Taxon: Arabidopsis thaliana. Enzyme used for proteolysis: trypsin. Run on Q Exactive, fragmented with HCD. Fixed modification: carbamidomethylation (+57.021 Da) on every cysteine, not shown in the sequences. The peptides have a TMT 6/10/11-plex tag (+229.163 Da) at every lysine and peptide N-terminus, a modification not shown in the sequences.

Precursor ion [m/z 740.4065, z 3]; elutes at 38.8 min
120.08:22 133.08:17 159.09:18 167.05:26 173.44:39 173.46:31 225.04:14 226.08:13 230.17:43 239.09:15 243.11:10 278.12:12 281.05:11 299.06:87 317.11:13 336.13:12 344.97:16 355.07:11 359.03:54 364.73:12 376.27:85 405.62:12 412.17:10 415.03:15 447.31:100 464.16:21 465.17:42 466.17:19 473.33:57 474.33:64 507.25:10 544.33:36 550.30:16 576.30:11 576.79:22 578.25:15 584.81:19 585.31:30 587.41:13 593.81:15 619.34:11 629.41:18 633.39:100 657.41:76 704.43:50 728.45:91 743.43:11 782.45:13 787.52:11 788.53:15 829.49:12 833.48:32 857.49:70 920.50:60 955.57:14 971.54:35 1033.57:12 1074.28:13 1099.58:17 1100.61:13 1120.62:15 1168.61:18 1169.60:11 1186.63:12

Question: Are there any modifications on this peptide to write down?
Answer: Negative.

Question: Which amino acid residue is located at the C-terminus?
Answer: Lysine, written K.

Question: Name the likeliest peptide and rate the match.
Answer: VSAGLAENQSLSEAWAK - 99%

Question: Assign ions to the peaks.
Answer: 376.27 is y1; 447.31 is y2; 633.39 is y3; 704.43 is y4; 833.48 is y5; 920.50 is y6; 1033.57 is y7; 1120.62 is y8; 544.33 is b4; 657.41 is b5; 728.45 is b6; 857.49 is b7; 971.54 is b8; 1099.58 is b9; 1186.63 is b10; 1168.61 is b10-H2O; 1169.60 is b10-NH3; 243.11 is int. NQ; 159.09 is immonium W; 230.17 is cleaved tag